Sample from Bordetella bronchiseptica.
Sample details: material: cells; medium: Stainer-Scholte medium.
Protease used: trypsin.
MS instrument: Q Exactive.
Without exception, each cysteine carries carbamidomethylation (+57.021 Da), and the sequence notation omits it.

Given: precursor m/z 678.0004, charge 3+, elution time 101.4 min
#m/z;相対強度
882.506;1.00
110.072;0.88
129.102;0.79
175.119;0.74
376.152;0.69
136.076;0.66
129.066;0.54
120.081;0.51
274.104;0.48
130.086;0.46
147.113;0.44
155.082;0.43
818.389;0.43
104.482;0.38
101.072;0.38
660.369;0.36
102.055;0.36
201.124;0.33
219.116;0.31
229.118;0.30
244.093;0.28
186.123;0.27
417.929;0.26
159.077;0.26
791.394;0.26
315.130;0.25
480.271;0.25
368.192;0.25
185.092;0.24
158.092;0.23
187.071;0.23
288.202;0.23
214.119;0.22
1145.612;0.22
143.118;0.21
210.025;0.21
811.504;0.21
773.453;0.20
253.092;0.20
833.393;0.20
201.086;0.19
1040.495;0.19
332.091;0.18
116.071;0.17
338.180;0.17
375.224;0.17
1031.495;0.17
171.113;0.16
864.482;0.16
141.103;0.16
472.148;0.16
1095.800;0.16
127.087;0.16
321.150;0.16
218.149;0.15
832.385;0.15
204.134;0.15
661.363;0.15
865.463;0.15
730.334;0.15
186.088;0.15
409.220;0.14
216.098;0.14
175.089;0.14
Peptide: TTATQSSAPGVNVDQAEVEK
Estimated probability: 60%
Other possibilities: something else - 40%
Observed mass: 2030.979 Da
Peak annotations: y1 at 147.113 | y3 at 375.224 | y7 at 818.389 | y9 at 1031.495 | y1-H2O at 129.102 | y1-NH3 at 130.086 | b2-H2O at 185.092 | b8-H2O at 730.334 | Q immonium at 101.072 | E immonium at 102.055